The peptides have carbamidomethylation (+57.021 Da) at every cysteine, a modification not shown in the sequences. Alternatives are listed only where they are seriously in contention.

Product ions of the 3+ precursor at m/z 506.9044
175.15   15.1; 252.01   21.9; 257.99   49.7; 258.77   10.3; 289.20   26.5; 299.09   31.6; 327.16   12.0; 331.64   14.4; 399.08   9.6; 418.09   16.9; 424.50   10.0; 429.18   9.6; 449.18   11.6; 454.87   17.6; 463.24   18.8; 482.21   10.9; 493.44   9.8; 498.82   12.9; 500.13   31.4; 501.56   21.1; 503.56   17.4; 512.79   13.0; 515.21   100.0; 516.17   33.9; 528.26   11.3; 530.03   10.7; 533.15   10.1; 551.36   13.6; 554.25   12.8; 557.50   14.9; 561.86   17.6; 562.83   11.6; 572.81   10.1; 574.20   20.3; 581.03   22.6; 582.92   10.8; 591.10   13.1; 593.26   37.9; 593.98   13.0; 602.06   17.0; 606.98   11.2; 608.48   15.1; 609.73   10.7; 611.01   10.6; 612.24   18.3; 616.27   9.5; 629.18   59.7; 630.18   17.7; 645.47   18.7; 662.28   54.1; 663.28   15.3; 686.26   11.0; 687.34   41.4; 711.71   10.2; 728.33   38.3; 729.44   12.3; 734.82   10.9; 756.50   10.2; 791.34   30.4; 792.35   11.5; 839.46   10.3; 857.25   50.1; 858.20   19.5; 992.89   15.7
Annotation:
mz,ion
175.15,y(1)
289.20,y(2)
418.09,y(3)
515.21,y(4)
257.99,y(4)²⁺
662.28,y(5)
331.64,y(5)²⁺
791.34,y(6)
252.01,b(2)
399.08,b(3)
500.13,b(4)
629.18,b(5)
728.33,b(6)
857.25,b(7)
429.18,b(7)²⁺
551.36,b(9)²⁺
616.27,b(10)²⁺
482.21,b(4)-H2O
612.24,b(5)-NH3
516.17,y(4) isotope
630.18,b(5) isotope
663.28,y(5) isotope
729.44,b(6) isotope
792.35,y(6) isotope
858.20,b(7) isotope
Top candidate: HNFTEVEFPENR
Confidence: 0.99
Formula: C67H95N19O22; Calculated monoisotopic mass: 1517.6899 Da; Precursor error: +1.0 ppm; Matched intensity: 54%; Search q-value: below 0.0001; Protein match: Rubredoxin (HMPREF0389_01462, D6GTM4); Location: 631-642; Organism: Filifactor alocis; Precursor neutral mass: 1517.691 Da

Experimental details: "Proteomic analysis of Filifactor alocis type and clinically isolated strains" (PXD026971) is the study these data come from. The sample material stems from Filifactor alocis. enzyme=trypsin. Spectra from Orbitrap Fusion, fragmentation method HCD. MS2 resolution: low (0.5 m/z tolerance).